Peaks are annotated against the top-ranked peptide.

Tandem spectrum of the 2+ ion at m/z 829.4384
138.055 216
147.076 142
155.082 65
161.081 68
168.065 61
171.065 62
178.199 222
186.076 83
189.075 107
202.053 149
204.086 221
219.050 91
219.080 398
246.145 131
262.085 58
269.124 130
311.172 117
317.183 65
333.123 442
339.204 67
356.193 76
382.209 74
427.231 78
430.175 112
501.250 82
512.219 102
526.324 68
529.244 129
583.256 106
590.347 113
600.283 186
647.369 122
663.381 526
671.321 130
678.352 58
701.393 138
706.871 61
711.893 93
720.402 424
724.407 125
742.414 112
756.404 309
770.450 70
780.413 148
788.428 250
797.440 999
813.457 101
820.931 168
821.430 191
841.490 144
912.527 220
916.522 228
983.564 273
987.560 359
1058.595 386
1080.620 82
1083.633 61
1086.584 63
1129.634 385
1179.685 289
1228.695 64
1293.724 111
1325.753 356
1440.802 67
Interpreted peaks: 147.076 y1; 246.145 y2; 317.183 y3; 701.393 y7; 788.428 y8; 916.522 y9; 987.560 y10; 1058.595 y11; 1129.634 y12; 1228.695 y13; 1325.753 y14; 663.381 y14++; 720.402 y15++; 219.080 b2; 333.123 b3; 430.175 b4; 529.244 b5; 600.283 b6; 671.321 b7; 706.871 b15++; 756.404 b16++; 427.231 y4-H2O; 711.893 y15-NH3++; 155.082 b2-CH4SO; 269.124 b3-CH4SO; 512.219 b5-NH3; 583.256 b6-NH3; 678.352 b8-CH4SO; 501.250 a5; 797.440 parent-CH4SO++; 820.931 parent-NH3++; 262.085 internal M(ox)N; 311.172 internal NPV; 339.204 internal PVAA; 356.193 internal GQAV; 382.209 internal NPVA; 821.430 parent-NH3++ M+1
Possible peptides:
- AM(ox)NPVAAAKSKAGQAVQ, probability 99%
Formula: C69H120N22O23S; Error: +0.3 ppm; Explained intensity: 69%; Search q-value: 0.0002; Precursor neutral mass: 1656.862 Da; Stretches of unproven order: A1-M2, K11-Q14

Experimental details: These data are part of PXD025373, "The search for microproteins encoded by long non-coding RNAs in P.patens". Source species: Physcomitrium patens. Experimental condition: material: gametophore; extract: endogenous peptides. Undigested sample; no protease applied. Instrument = Q Exactive HF; fragmentation = HCD.